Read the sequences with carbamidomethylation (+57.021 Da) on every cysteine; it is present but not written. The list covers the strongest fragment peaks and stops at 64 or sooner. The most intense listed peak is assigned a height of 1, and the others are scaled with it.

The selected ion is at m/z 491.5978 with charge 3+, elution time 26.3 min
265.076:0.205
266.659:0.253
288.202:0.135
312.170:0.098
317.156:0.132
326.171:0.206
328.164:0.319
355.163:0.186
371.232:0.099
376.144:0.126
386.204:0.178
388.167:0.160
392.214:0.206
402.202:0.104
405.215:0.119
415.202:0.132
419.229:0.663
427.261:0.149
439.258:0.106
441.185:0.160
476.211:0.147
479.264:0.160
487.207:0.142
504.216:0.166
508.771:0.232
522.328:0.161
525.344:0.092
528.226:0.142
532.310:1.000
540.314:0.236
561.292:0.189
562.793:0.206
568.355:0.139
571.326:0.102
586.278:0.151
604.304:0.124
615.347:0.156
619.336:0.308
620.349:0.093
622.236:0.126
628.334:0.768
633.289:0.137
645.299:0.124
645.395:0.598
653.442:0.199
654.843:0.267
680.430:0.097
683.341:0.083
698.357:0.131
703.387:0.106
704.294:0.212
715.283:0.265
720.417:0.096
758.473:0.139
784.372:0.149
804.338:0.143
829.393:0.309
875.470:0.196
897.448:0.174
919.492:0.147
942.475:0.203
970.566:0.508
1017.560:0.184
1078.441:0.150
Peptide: MNEKPDLIITNGK 0.90
Modifications: none | Chemical formula: C63H109N17O21S | Monoisotopic mass: 1471.7705 Da | Mass error: +0.7 ppm | Matched intensity: 31% | Protein match: Uncharacterized protein (Fjoh_0998, A5FL81) | Location: 183-195 | Order not shown by the fragments: M1-K4, P5-D6, T10-K13
Labelled peaks: 266.659 [y_5^2], 326.171 [PDL internal], 371.232 [y_7-NH3^2], 386.204 [ITNG internal], 402.202 [y_4-NH3], 419.229 [y_4], 439.258 [PDLI internal], 532.310 [y_5], 645.395 [y_6], 654.843 [b_12-H2O^2], 758.473 [y_7], 970.566 [y_9]

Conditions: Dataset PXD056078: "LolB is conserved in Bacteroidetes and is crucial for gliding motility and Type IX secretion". Organism: Flavobacterium johnsoniae. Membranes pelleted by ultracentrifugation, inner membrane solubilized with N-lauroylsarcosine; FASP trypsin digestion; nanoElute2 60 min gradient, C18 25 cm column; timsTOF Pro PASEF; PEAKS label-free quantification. Proteins were proteolysed with trypsin. The mass spectrometer used for acquisition was timsTOF Pro.